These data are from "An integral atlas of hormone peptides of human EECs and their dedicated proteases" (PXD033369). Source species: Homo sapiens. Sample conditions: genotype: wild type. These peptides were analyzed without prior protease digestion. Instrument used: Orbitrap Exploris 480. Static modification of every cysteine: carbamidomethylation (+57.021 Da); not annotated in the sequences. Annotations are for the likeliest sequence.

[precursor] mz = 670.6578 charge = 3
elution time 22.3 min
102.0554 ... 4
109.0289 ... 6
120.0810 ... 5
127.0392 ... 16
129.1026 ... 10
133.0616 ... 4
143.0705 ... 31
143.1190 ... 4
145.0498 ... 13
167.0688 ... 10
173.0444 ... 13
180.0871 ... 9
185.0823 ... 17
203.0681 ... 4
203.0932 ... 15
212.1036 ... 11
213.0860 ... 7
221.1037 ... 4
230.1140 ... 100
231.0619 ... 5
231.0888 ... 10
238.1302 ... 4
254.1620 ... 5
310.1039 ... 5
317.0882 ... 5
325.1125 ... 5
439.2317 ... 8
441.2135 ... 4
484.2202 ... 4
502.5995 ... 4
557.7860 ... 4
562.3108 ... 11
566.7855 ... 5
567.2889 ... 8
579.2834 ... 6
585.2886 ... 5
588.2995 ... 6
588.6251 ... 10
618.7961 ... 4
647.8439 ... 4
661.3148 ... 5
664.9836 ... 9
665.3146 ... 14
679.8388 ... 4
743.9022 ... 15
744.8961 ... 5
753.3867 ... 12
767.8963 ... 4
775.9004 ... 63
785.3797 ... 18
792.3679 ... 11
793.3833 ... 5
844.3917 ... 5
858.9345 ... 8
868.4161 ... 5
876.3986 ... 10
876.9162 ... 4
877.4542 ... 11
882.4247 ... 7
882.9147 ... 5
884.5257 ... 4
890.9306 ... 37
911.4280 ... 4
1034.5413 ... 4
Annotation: y2+ 230.1140, b16++ 890.9306, b14++ 785.3797, parent-NH3+++ M+1 665.3146, b7+ 792.3679, internal-PRPPN 562.3108, y2-H2O+ 212.1036, parent-NH3+++ 664.9836, y2-NH3+ 213.0860, b16-NH3++ 882.4247, b2+ 231.0619, b3-H2O+ 310.1039, b10++ 557.7860, y1+ 133.0616, b4+ 484.2202, y4+ 441.2135, b12++ 679.8388, a2+ 203.0681
Call: DDPRPPNPPKPM(+15.99)PNPNPN
Probability: 0.90
Molecular formula: C86H132N26O28S
Error: +4.5 ppm
Explained intensity: 39%
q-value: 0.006
Protein match: CD99 antigen (CD99, P14209)
Protein's organism: Homo sapiens
Residues whose order the peaks leave open: P3-R4, P5-N7, P8-K10, P11-M12, P13-N14, P15-N16